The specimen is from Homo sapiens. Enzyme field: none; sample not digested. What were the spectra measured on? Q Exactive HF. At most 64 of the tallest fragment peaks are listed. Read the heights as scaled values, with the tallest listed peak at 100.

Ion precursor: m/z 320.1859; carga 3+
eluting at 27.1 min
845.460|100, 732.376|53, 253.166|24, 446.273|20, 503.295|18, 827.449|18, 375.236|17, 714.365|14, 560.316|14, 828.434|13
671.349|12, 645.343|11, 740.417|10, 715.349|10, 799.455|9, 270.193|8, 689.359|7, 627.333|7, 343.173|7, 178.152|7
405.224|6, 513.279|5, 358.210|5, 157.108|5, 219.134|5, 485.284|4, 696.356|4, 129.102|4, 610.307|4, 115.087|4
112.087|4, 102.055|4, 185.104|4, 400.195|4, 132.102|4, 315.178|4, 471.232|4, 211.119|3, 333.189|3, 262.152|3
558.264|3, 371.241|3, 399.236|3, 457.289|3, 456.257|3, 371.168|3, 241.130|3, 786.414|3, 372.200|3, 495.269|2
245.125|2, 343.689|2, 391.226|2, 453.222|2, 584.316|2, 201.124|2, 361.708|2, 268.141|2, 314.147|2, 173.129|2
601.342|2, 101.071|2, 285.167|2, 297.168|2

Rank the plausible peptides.
IREGGARSL (0.99)

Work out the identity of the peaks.
845.46	y8
253.17	b2-NH3
446.27	y4
503.30	y5
827.45	b8
375.24	y3
560.32	y6
828.43	y8-NH3
671.35	y7-H2O
740.42	b7
799.46	a8
270.19	b2
689.36	y7
343.17	internal REG
405.22	b8-H2O++
513.28	b5
358.21	y3-NH3
219.13	y2
485.28	y5-H2O
112.09	immonium R-NH3
102.06	immonium E
400.20	internal REGG
132.10	y1
315.18	internal ARS
371.24	a3
399.24	b3
456.26	b4
372.20	internal GARS
495.27	b5-H2O
584.32	b6
201.12	y2-H2O
361.71	b7-H2O++
285.17	internal GAR
297.17	internal ARS-H2O

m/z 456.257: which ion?
m/z 456.257 is identified as b4, representing the first 4 residues (IREG), charge 1+.

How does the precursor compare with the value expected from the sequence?
Using the theoretical m/z of 320.1858, one obtains an error of +0.3 ppm.

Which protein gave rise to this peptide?
Mitochondrial adenyl nucleotide antiporter SLC25A25 (SLC25A25, Q6KCM7), residues 234 to 242.

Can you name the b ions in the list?
b2, b3, b4, b5, b6, b7 and b8.